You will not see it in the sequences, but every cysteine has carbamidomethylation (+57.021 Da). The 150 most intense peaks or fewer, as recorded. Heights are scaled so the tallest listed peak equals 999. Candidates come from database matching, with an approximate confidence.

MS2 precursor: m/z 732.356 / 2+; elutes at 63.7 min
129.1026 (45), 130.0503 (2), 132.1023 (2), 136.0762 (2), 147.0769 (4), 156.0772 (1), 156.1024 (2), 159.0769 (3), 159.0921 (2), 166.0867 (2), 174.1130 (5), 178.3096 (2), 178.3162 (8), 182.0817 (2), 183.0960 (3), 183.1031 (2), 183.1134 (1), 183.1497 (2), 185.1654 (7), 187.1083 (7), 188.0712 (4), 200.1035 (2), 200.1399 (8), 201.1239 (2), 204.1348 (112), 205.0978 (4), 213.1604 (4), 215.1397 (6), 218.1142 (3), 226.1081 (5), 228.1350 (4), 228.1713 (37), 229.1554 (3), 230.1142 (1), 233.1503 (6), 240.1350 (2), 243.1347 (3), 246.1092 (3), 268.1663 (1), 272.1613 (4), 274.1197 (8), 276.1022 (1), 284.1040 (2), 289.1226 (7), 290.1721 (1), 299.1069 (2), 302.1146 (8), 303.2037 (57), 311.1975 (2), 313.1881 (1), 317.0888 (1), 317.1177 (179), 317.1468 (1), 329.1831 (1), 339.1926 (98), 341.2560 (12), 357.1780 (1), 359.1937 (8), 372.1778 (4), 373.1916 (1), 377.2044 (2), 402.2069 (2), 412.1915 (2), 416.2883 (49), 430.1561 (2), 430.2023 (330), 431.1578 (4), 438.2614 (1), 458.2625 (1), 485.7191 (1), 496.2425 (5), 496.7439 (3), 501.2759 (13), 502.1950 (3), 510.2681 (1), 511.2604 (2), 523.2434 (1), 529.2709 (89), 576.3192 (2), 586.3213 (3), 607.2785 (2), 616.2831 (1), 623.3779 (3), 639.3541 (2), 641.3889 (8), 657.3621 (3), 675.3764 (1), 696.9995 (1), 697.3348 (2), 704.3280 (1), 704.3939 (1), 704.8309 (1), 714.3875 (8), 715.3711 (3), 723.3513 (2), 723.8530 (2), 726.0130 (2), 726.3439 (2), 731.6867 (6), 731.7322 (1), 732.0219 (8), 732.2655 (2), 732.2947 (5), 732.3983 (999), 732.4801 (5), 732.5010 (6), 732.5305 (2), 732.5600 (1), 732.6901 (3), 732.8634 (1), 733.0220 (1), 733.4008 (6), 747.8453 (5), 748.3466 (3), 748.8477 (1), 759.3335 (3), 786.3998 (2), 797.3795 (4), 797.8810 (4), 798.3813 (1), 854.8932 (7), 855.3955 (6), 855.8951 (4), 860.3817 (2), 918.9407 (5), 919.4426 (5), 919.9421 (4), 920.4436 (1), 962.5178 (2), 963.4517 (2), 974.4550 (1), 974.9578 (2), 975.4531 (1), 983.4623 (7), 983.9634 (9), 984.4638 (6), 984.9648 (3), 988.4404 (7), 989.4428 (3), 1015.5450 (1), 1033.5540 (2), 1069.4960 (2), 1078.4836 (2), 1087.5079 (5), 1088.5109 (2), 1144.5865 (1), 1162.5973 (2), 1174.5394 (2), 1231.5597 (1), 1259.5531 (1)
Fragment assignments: y1 +L 132.1023 | y2 +T 233.1503 | y3 +G 290.1721 | y4 +S 377.2044 | y9 962.5178 | y10 +A 1033.5540 | y11 +E 1162.5973 | b2 +DW 302.1146 | b3 +E 431.1578 | b4 +A 502.1950 | b6 +KE 759.3335 | b7 +T 860.3817 | b8 +Q 988.4404 | b9 +V 1087.5079 | b10 +S 1174.5394 | b11 +G 1231.5597 | b11^2 616.2831 | y2-H2O 215.1397 | y3-H2O 272.1613 | y4-H2O 359.1937 | y5-H2O 458.2625 | y6-H2O 586.3213 | y10-H2O 1015.5450 | y11-H2O 1144.5865 | b2-H2O 284.1040 | b8-H2O^2 485.7191 | b9-H2O 1069.4960 | b11-H2O^2 607.2785 | a2 274.1197 | p-H2O^2 723.3513 | imm. W 159.0921 | p-H2O^2+i 723.8530 | b8+i 989.4428 | b9+i 1088.5109
Rank 1: DWEAKETQVSGTL
Assignment confidence: 90%
Competing matches: -
Bonds covered: 10 of 12
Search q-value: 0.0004
Protein match: Nectin-2 (NECTIN2, Q92692)
Order not fixed by the main ion series: D1-W2, K5-E6

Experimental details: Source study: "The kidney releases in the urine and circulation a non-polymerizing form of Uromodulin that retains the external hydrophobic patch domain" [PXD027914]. The sample material stems from Homo sapiens. Conditions of this sample: method: Orbitrap Fusion Lumos, chymotrypsin digest, EThcD. Protease: chymotrypsin. Precursor fragmentation: HCD.